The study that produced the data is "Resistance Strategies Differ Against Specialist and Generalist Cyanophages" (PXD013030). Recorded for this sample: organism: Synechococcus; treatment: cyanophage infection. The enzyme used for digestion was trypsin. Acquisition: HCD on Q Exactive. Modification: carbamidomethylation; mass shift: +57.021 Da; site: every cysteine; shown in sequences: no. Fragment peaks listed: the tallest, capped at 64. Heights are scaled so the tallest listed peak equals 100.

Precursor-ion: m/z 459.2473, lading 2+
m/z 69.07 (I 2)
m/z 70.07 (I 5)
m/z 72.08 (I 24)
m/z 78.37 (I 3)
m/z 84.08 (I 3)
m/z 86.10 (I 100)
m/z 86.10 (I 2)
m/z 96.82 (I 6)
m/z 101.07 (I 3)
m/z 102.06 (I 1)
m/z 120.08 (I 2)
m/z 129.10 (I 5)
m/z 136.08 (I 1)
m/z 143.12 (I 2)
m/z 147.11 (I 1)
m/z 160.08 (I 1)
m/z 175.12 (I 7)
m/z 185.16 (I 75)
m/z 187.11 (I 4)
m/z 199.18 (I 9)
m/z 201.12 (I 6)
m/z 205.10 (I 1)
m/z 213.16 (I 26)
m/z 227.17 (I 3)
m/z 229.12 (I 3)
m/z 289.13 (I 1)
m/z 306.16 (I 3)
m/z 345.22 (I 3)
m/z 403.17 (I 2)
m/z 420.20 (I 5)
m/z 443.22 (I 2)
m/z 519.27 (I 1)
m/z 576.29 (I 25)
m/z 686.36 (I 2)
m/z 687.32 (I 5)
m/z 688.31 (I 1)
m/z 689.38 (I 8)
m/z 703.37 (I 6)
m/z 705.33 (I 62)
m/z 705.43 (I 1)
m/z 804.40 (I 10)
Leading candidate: IVEGVNMR
Confidence: 99%
Next best: n/a
Modifications: none
Calculated monoisotopic mass: 916.4800 Da
Mass error: +0.0 ppm
Share of listed intensity explained: 82%
Bonds covered: 7 of 7
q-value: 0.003
Precursor neutral mass: 916.480 Da
Order taken from the database: none
What each peak is:
m/z 69.07 (I 2) (?)
m/z 70.07 (I 5) (?)
m/z 72.08 (I 24) (immonium V)
m/z 78.37 (I 3) (?)
m/z 84.08 (I 3) (?)
m/z 86.10 (I 100) (immonium L/I)
m/z 86.10 (I 2) (?)
m/z 96.82 (I 6) (?)
m/z 101.07 (I 3) (?)
m/z 102.06 (I 1) (immonium E)
m/z 120.08 (I 2) (?)
m/z 129.10 (I 5) (?)
m/z 136.08 (I 1) (?)
m/z 143.12 (I 2) (?)
m/z 147.11 (I 1) (?)
m/z 160.08 (I 1) (?)
m/z 175.12 (I 7) (y1)
m/z 185.16 (I 75) (a2)
m/z 187.11 (I 4) (?)
m/z 199.18 (I 9) (?)
m/z 201.12 (I 6) (internal-VE-28)
m/z 205.10 (I 1) (?)
m/z 213.16 (I 26) (b2)
m/z 227.17 (I 3) (?)
m/z 229.12 (I 3) (internal-VE)
m/z 289.13 (I 1) (y2-17)
m/z 306.16 (I 3) (y2)
m/z 345.22 (I 3) (?)
m/z 403.17 (I 2) (y3-17)
m/z 420.20 (I 5) (y3)
m/z 443.22 (I 2) (?)
m/z 519.27 (I 1) (y4)
m/z 576.29 (I 25) (y5)
m/z 686.36 (I 2) (?)
m/z 687.32 (I 5) (y6-18)
m/z 688.31 (I 1) (y6-17)
m/z 689.38 (I 8) (?)
m/z 703.37 (I 6) (?)
m/z 705.33 (I 62) (y6)
m/z 705.43 (I 1) (?)
m/z 804.40 (I 10) (y7)